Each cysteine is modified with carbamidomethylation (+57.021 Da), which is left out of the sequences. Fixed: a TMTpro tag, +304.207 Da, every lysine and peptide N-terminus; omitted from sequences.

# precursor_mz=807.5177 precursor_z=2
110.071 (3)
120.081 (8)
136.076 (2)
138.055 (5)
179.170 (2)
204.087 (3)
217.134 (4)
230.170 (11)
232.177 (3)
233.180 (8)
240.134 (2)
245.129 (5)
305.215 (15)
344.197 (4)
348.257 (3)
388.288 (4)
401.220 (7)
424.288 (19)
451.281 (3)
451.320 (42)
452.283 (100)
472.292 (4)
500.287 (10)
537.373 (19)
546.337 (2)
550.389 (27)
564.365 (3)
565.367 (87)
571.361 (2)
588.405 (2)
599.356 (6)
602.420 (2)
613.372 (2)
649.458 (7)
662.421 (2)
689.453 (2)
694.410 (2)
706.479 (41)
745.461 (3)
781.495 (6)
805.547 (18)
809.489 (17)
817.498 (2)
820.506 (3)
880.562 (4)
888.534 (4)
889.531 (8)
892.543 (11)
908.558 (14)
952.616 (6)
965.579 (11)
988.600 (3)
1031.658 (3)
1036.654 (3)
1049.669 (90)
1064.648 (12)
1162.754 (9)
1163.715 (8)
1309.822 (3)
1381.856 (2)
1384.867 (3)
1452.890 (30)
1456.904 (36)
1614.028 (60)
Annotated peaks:
- immonium F, 120.08
- internal-PF-CO, 217.13
- internal-PF, 245.13
- tag ion, 305.22
- internal-PFV, 344.20
- internal-PFVG, 401.22
- a1, 424.29
- y1, 451.32
- b1, 452.28
- internal-PFVGV, 500.29
- a2, 537.37
- y2, 550.39
- b2, 565.37
- internal-PFVGVV, 599.36
- y3, 649.46
- b3, 662.42
- y4-NH3, 689.45
- y4, 706.48
- a4, 781.50
- y5, 805.55
- b4, 809.49
- a5, 880.56
- b5, 908.56
- y6, 952.62
- b6, 965.58
- a7, 1036.65
- y7, 1049.67
- b7, 1064.65
- y8, 1162.75
- b8, 1163.72
- precursor, 1614.03
Sequence: FIPFVGVVK
Est. probability: 99%
Calculated monoisotopic mass: 1613.0202 Da; Explained intensity: 79%; Protein: Phosphofurin acidic cluster sorting protein 2 (Pacs2, D3ZJG4); Measured neutral mass: 1613.021 Da

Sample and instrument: Origin (species): Rattus norvegicus. Sample details: material: hippocampus; time: aged (70 weeks old at start); tmt mix: ethanol gavage and water gavage rats; fraction: 8. The digest was prepared with trypsin. Instrument | Q Exactive HF.